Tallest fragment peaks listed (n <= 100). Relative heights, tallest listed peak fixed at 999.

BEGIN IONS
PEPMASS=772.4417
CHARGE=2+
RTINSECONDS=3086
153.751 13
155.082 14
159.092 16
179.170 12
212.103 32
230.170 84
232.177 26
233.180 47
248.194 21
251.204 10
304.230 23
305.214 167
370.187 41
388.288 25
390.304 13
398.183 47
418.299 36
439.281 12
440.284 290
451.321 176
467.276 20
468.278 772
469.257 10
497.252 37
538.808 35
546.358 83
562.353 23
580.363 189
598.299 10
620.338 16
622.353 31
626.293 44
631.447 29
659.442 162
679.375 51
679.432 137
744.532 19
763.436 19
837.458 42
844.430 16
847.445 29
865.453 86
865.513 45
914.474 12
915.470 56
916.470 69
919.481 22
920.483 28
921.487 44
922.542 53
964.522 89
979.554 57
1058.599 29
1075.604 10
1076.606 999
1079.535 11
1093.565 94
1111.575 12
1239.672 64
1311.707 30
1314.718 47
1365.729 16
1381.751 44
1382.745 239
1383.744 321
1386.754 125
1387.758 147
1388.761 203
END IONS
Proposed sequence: [TMTpro]-YPGGWVEK[TMTpro] - 0.99
Modified residues: a TMTpro tag on the N-terminus and a TMTpro tag on K8
Formula: C61[13C]14H112N12[15N]4O18
Calculated mass: 1542.8692 Da
Intensity explained: 61%
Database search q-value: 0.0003
Organism: Mus musculus
Measured neutral mass: 1542.869 Da
Residues whose order the peaks leave open: none
Peak assignments: y1 at 451.321; y2 at 580.363; y3 at 679.432; y4 at 865.513; y6 at 979.554; y7 at 1076.606; y7++ at 538.808; b1 at 468.278; b3 at 622.353; b4 at 679.375; b5 at 865.453; b6 at 964.522; b7 at 1093.565; y2-H2O at 562.353; y7-H2O at 1058.599; b5-H2O at 847.445; a1 at 440.284; a5 at 837.458; parent-H2O++ at 763.436; PG internal at 155.082; PGG internal at 212.103; PGGW internal at 398.183; PGGWV internal at 497.252; PGGWVE internal at 626.293; imm(W) at 159.092; cleaved tag at 305.214

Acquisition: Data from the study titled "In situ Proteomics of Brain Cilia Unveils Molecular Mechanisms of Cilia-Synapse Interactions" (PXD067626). Species of origin: Mus musculus. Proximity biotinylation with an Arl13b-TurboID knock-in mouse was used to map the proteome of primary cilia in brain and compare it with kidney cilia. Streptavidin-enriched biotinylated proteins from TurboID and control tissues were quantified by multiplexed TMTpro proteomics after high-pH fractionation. Experimental condition: extract: streptavidin-enriched biotinylated proteins; fraction: fraction 7. The enzyme used for digestion was trypsin. How were the ions fragmented? By HCD.